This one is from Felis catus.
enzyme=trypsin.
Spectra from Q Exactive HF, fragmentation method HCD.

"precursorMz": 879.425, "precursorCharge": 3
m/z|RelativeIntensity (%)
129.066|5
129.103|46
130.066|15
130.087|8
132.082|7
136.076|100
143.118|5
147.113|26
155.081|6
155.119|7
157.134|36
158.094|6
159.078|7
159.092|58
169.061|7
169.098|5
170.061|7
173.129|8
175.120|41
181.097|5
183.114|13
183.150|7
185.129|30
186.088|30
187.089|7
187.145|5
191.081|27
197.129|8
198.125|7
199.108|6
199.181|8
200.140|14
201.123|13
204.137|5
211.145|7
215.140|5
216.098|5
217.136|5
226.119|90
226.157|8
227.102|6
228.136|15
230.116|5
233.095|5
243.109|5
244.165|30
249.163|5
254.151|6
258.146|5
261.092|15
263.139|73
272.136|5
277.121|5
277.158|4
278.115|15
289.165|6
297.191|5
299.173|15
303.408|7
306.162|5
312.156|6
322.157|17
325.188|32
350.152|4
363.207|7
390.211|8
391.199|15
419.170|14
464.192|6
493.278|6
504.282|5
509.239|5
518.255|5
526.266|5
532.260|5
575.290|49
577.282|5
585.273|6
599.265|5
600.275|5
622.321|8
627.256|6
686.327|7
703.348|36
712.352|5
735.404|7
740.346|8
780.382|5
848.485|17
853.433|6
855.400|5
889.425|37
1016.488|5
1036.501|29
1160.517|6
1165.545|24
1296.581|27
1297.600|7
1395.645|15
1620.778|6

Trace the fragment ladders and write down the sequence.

With m/z 879.425 and charge 3+, the precursor has a neutral mass of 2635.253 Da.

Here is the y series, read from the C-terminus and starting from water plus a proton (19.018):
y1 175.120: +156.102 = R
y2 289.165: +114.045 = N
y3 390.211: +101.046 = T
y5 575.290: +185.079 = possibly A + N, or G + Q
y6 703.348: +128.058 = Q
y7 889.425: +186.077 = W
y8 1036.501: +147.076 = F
y9 1165.545: +129.044 = E
y10 1296.581: +131.036 = M
y11 1395.645: +99.064 = V
Last y ion to whole peptide (MH+): 1240.62 = an unread stretch

b ladder as read from the N-terminus, with a proton (1.007) as the base:
b2 350.152: +349.145 = possibly W + Y
b ion 464.192: +114.040 = a gap consistent with N, or G + G
b ion 627.256: +163.064 = Y
b ion 740.346: +113.090 = L/I
b ion 853.433: +113.087 = L/I
b ion 1016.488: +163.055 = Y

Across the two ladders, b 1016.488 to the complement of y 1395.645: 225.13 = possibly K + P

Sequence with mass gaps: (349.145 Da)(114.040 Da)YLLY(225.13 Da)VMEFWQ(185.079 Da)TNR. Leu and Ile weigh the same, so both are written L.

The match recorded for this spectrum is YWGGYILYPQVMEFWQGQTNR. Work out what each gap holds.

349.145 Da is YW, whose residues add up to 349.143.
114.040 Da is GG, whose residues add up to 114.043.
225.13 Da is PQ, whose residues add up to 225.111.
185.079 Da is GQ, whose residues add up to 185.080.
Peptide mass: 2635.232 Da (calculated).

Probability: 99%
Fragment annotation: imm Y 136.076, y1-NH3 158.094, imm W 159.092, y1 175.120, y2-NH3 272.136, internal GGY 278.115, y2 289.165, a2 322.157, internal PQV 325.188, b2 350.152, y3 390.211, internal GGYI 391.199, b4 464.192, y5 575.290, internal PQVME 585.273, a5 599.265, b5 627.256, y6-NH3 686.327, y6 703.348, a6 712.352, b6 740.346, b7 853.433, y7 889.425, b8 1016.488, y8 1036.501, y9 1165.545, y10 1296.581, y11 1395.645, y13 1620.778